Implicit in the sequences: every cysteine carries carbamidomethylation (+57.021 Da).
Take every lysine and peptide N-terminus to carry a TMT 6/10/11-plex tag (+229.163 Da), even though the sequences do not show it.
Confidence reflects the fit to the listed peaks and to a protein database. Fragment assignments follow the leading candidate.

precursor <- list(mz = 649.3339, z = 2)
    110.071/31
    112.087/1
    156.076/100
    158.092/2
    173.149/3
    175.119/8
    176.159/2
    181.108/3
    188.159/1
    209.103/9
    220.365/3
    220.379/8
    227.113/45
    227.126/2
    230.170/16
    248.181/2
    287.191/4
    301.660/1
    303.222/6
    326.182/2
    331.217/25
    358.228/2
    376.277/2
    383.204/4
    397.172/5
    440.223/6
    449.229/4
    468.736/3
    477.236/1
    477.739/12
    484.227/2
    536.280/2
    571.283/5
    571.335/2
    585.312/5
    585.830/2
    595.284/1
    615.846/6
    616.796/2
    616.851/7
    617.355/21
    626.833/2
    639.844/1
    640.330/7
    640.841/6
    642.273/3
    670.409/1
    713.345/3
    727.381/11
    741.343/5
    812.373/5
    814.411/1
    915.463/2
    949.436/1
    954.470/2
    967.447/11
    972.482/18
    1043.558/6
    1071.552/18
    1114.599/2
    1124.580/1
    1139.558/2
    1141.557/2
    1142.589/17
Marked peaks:
110.071 → imm H
156.076 → y1
209.103 → y2-H2O
227.113 → y2
230.170 → tag ion
303.222 → a1
326.182 → y3
331.217 → b1
383.204 → y4
397.172 → internal PPSD
484.227 → y10^2
571.283 → y6
640.330 → parent-H2O^2
727.381 → b5
814.411 → b6
915.463 → b7
949.436 → y10-H2O
954.470 → b8-H2O
967.447 → y10
972.482 → b8
1043.558 → a9
1071.552 → b9
1114.599 → a10
1124.580 → b10-H2O
1142.589 → b10
Candidates:
- TPPSDSTGVAH: 99%
Elemental formula: C52[13C]4H89N14[15N]O20
Mass error: +1.5 ppm
Neutral mass: 1296.653 Da
Peptide ends: one end was not made by the enzyme
Residues whose order the peaks leave open: P2-D5

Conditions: Organism(s): Oceanidesulfovibrio marinus. Experimental condition: run type: fraction series; strain: CS1; material: cells. Peptides were produced with trypsin as the protease. Recorded with HCD fragmentation (instrument: Q Exactive Plus).